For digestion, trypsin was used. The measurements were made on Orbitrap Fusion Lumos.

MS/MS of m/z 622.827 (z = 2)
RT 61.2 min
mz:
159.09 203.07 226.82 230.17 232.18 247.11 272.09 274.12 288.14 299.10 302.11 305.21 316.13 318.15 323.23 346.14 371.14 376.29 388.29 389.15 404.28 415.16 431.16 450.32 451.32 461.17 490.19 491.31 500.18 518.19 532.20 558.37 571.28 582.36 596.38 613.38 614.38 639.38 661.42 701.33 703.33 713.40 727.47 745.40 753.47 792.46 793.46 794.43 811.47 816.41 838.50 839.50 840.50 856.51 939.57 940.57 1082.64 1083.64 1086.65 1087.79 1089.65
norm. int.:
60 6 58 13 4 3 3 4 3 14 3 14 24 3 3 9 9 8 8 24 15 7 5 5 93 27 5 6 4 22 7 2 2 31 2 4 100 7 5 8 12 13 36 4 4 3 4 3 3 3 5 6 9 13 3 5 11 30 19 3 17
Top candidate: SDWEIYK(+304.21)
Confidence in the match: 98%
PTMs: a TMTpro tag on K7
Molecular formula: C52[13C]7H86N10[15N]2O17
Share of listed intensity explained: 52%
Cleavages seen: 5 of 6
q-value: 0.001
Observed mass: 1243.639 Da
Order not fixed by the main ion series: S1-D2
Fragment matches:
* 614.38 = y2
* 451.32 = y1
* 159.09 = imm(W)
* 727.47 = y3
* 316.13 = int WE
* 389.15 = b3
* 518.19 = b4
* 305.21 = cleaved tag
* 856.51 = y4
* 371.14 = b3-H2O
* 203.07 = b2
* 838.50 = y4-H2O
* 490.19 = a4
* 431.16 = int DWE
* 500.18 = b4-H2O
* 274.12 = int DW-CO
* 302.11 = int DW
* 288.14 = int WE-CO